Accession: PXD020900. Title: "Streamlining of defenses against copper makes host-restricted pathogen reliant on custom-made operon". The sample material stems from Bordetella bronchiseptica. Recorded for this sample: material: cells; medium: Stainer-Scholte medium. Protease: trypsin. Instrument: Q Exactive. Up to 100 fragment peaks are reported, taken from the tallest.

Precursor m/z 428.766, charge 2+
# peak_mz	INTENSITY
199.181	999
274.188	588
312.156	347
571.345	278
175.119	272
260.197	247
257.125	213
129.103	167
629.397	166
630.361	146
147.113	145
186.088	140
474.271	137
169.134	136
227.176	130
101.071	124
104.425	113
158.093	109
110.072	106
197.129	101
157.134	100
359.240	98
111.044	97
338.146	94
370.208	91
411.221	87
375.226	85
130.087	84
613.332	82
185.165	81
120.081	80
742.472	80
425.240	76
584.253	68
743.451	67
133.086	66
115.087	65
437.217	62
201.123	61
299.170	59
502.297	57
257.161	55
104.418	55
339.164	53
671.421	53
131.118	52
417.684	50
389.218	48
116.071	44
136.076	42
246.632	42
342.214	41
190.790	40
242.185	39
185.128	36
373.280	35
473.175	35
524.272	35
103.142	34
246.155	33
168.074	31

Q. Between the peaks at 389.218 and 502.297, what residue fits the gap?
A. The residue matching the gap of 113.079 is leucine or isoleucine (L/I), residue mass 113.084.

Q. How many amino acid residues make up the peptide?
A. 7 amino acid residues.

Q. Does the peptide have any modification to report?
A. No.

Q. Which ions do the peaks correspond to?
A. imm(Q) = 101.071; y1-NH3 = 158.093; y1 = 175.119; a2 = 199.181; b2 = 227.176; y2-NH3 = 257.161; y2 = 274.188; y3 = 389.218; y4 = 502.297; y5-NH3 = 613.332; y5 = 630.361; y6 = 743.451

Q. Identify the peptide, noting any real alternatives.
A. LLQLDVR
Conf.: 99%
Probable co-eluting peptide: AEHVM(ox)LIDLAR/3 at m/z 428.57, with y2 = 246.155; b3 = 338.146; y3 = 359.240; b4 = 437.217; y4 = 474.271; b5 = 584.253